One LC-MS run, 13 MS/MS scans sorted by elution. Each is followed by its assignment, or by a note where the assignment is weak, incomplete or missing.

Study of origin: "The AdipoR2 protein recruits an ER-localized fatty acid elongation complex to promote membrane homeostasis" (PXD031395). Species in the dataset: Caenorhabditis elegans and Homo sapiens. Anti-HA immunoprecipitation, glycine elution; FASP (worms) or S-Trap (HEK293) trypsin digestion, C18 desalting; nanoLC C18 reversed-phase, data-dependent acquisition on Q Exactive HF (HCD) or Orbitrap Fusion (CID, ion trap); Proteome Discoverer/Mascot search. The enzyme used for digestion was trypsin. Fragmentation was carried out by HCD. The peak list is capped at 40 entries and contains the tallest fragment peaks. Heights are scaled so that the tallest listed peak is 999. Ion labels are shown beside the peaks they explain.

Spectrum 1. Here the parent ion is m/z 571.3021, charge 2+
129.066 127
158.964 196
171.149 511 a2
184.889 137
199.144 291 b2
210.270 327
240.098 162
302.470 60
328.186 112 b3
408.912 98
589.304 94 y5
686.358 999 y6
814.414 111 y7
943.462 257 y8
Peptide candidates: {"VVEQPASQQR": "high, 90%"}
Bond coverage: 4 of 9
Protein: Adiponectin receptor protein (paqr-2, Q9N536)
Location: 113-122
Protein's organism: Caenorhabditis elegans
Precursor neutral mass: 1140.590 Da

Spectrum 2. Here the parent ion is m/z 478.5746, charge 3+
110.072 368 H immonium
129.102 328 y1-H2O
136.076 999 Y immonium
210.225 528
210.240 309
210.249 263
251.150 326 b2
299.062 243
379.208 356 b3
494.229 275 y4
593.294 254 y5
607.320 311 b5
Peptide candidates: {"LHQVEYAVEAM[+15.9949]K": "high, 90%"}
Bond coverage: 5 of 11
Protein: Proteasome subunit alpha type-1 (pas-6, O44156)
Location: 19-30
Protein's organism: Caenorhabditis elegans
Precursor neutral mass: 1432.702 Da

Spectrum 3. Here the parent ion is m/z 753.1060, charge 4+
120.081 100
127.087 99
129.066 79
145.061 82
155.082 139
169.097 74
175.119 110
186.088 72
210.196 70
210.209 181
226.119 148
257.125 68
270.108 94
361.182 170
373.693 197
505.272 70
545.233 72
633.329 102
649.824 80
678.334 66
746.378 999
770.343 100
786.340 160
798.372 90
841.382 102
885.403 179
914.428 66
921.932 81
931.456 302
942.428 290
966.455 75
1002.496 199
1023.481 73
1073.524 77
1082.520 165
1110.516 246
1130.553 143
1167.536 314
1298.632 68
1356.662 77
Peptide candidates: unidentified
Precursor neutral mass: 3008.395 Da

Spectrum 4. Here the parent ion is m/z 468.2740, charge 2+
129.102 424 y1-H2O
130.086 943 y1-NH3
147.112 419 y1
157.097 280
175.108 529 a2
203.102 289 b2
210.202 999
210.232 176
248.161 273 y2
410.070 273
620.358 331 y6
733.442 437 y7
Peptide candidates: {"TTLTSAITK": "high, 85%", "other": "very low, 15%"}
Bond coverage: 4 of 8
Precursor neutral mass: 934.533 Da

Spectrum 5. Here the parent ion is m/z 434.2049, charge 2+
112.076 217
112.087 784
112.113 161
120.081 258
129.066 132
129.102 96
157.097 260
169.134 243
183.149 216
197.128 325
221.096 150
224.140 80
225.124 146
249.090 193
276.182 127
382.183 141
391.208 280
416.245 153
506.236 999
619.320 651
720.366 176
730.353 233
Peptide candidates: no confident match
Precursor neutral mass: 866.395 Da

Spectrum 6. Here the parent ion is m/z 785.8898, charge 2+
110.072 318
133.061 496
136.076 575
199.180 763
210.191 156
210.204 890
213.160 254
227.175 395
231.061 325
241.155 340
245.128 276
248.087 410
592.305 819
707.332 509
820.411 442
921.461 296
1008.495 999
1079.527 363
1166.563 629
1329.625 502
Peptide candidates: not identified
Precursor neutral mass: 1569.765 Da

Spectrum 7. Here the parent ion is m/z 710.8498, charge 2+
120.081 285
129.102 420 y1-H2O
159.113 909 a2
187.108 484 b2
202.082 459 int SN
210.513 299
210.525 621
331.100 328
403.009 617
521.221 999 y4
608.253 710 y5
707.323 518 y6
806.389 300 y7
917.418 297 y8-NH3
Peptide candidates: {"SVSNVQVVSPC[+45.9877]QK": "high, 90%"}
Bond coverage: 5 of 12
Protein: Phosphoethanolamine N-methyltransferase 2 (pmt-2, Q22993)
Location: 22-34
Protein's organism: Caenorhabditis elegans
Precursor neutral mass: 1419.685 Da

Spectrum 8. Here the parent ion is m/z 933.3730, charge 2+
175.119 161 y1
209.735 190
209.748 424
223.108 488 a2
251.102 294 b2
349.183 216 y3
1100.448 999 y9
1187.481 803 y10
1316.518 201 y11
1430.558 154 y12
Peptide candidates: {"SYANNESPC[+45.9877]EQTFSSR": "high, 90%"}
Bond coverage: 7 of 15
Protein: Vitellogenin-6 (vit-6, P18948)
Location: 647-662
Protein's organism: Caenorhabditis elegans
Precursor neutral mass: 1864.731 Da

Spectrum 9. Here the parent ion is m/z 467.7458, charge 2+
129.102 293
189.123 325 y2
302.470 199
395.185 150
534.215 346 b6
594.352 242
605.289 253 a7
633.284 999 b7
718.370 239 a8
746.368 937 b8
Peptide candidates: {"KAGGAC[+45.9877]VLVA": "high, 90%"}
Bond coverage: 3 of 9
Protein: Large ribosomal subunit protein uL15 (rpl-27a, Q9BKU5)
Location: 136-145
Protein's organism: Caenorhabditis elegans
Precursor neutral mass: 933.477 Da

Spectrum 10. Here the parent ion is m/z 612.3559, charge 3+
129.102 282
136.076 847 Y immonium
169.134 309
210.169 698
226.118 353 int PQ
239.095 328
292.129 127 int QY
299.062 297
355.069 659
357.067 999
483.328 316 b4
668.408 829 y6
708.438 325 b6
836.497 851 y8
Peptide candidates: {"KQLLPQYQPAPVTVPR": "high, 90%"}
Bond coverage: 4 of 15
Protein: Carboxypeptidase (ctsa-2, Q94269)
Location: 1647-1662
Protein's organism: Caenorhabditis elegans
Precursor neutral mass: 1834.046 Da

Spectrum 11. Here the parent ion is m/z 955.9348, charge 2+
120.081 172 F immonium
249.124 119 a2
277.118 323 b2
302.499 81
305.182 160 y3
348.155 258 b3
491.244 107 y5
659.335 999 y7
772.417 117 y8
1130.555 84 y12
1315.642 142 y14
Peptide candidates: {"FEAC[+45.9877]VGQDGSVIPAGETGK": "high, 90%"}
Bond coverage: 8 of 18
Precursor neutral mass: 1909.855 Da

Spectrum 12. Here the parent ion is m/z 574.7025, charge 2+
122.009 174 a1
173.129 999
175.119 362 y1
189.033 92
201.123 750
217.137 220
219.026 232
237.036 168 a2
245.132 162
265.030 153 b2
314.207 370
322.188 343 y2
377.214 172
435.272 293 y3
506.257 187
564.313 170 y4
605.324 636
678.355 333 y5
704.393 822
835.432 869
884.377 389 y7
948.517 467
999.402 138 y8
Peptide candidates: {"C[+45.9877]DGC[+45.9877]NEIFR": "very high, 99%"}
Bond coverage: 7 of 8
Protein: Protein espinas (lim-9, A0A0K3AQM0)
Location: 609-617
Protein's organism: Caenorhabditis elegans
Precursor neutral mass: 1147.390 Da

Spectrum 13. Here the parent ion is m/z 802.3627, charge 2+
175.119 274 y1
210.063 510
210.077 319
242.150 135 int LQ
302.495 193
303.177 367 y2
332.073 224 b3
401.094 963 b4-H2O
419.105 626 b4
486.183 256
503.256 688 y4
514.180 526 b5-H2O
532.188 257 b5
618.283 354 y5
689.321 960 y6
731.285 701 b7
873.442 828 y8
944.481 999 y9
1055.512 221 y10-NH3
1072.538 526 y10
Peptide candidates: {"[-17.0265]-QC[+45.9877]ASLQAAIADAEQR": "very high, 99%"}
Bond coverage: 10 of 14
Protein: Keratin, type II cytoskeletal 6C (KRT6C, P48668)
Location: 401-415
Protein's organism: Homo sapiens
Precursor neutral mass: 1602.711 Da